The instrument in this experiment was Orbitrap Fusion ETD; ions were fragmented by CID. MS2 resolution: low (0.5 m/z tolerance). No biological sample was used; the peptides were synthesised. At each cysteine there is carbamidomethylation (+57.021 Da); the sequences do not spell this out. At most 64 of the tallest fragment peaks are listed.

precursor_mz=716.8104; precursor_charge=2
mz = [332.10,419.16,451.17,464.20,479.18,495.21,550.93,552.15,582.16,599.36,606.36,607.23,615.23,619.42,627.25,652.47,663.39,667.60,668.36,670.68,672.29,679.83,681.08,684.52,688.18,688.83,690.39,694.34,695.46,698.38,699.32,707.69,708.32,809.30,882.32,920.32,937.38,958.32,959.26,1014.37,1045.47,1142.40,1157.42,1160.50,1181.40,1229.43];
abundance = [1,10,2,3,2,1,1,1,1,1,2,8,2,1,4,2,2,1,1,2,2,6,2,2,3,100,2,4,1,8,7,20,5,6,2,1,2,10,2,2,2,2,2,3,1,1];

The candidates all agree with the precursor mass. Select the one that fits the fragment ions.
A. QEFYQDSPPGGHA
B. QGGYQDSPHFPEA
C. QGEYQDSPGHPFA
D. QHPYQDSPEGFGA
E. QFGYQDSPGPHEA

Answer: E
In terms of matched b and y ions, the counts are 2 for A, 2 for B, 3 for C, 2 for D and 8 for E.

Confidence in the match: very strong, 99%
Fragment matches:
672.29,b12(2+)
694.34,y7
695.46,y7 M+1
707.69,precursor-H2O(2+)